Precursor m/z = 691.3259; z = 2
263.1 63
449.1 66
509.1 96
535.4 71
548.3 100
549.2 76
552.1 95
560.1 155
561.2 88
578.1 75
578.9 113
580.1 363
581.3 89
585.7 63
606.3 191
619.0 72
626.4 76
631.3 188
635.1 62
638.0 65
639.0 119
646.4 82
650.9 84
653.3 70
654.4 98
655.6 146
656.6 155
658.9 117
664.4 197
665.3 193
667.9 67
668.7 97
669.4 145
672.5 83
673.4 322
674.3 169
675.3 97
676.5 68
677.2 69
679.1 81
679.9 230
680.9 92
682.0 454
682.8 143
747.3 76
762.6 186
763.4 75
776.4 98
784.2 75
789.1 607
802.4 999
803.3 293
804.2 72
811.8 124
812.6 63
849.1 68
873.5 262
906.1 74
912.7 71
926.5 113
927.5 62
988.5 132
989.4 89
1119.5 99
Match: FDMDAPVGPFGTK
Conf.: 99%
PTMs: none; Formula: C63H92N14O19S; Monoisotopic mass: 1380.6384 Da; Share of listed intensity explained: 37%; Backbone bonds with an ion: 7 of 12; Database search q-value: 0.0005; Order taken from the database: F1-D2, P9-K13
Explained peaks:
263.1 63 b2
449.1 66 ?
509.1 96 b4
535.4 71 ?
548.3 100 ?
549.2 76 y5
552.1 95 a5
560.1 155 ?
561.2 88 ?
578.1 75 ?
578.9 113 ?
580.1 363 b5
581.3 89 ?
585.7 63 ?
606.3 191 y6
619.0 72 ?
626.4 76 ?
631.3 188 ?
635.1 62 ?
638.0 65 ?
639.0 119 ?
646.4 82 ?
650.9 84 ?
653.3 70 ?
654.4 98 ?
655.6 146 ?
656.6 155 ?
658.9 117 ?
664.4 197 ?
665.3 193 ?
667.9 67 ?
668.7 97 ?
669.4 145 ?
672.5 83 ?
673.4 322 ?
674.3 169 ?
675.3 97 ?
676.5 68 ?
677.2 69 b6
679.1 81 ?
679.9 230 ?
680.9 92 ?
682.0 454 parent-H2O^2
682.8 143 ?
747.3 76 ?
762.6 186 ?
763.4 75 ?
776.4 98 b7
784.2 75 ?
789.1 607 ?
802.4 999 y8
803.3 293 y8 13C
804.2 72 ?
811.8 124 ?
812.6 63 ?
849.1 68 ?
873.5 262 y9
906.1 74 ?
912.7 71 ?
926.5 113 ?
927.5 62 ?
988.5 132 y10
989.4 89 y10 13C
1119.5 99 y11

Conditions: The peptides result from digestion with trypsin. Note that fragmentation was by CID. Low-resolution MS/MS; allow 0.5 m/z on fragment masses.